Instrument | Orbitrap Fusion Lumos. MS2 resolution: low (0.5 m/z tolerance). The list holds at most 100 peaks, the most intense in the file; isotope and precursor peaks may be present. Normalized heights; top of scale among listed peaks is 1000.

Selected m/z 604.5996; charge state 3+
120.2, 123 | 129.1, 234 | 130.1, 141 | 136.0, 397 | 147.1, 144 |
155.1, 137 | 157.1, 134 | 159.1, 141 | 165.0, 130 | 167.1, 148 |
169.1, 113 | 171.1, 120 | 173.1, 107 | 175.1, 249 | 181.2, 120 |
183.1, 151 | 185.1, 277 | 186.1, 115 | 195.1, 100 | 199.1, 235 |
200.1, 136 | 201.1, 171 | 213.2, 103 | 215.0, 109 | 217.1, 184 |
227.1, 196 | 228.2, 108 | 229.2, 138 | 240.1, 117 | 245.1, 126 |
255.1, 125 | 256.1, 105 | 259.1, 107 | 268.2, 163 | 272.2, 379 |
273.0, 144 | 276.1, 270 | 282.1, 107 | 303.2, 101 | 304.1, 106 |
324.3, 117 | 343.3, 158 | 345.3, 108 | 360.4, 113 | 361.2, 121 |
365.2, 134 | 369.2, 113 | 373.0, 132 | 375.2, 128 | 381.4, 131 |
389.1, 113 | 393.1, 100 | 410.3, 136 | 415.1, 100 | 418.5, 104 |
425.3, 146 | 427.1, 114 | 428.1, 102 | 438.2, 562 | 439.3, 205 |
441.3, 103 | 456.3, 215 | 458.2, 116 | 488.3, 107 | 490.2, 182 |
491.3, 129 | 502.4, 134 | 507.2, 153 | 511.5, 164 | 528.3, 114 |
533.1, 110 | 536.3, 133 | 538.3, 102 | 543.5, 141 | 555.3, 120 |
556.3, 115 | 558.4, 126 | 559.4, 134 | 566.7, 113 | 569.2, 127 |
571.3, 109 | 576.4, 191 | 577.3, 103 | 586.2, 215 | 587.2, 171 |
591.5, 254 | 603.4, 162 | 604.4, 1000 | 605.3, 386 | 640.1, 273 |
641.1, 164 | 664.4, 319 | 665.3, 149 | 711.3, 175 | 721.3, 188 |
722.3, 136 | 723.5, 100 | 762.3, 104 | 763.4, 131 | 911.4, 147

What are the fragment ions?
- y1, 175.1
- y2, 272.2
- y4, 536.3
- y6, 762.3
- b2, 276.1
- b3, 375.2
- b4, 490.2
- y1-H2O, 157.1
- y2-NH3, 255.1
- y4-H3PO4, 438.2
- y6-H3PO4, 664.4
- y7-H3PO4, 721.3
- b2-NH3, 259.1
- b5-NH3, 586.2
- y4-H3PO4 iso1, 439.3

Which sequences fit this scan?
FQVDISSSEGPEPS[Phospho]PR
Probability: 0.99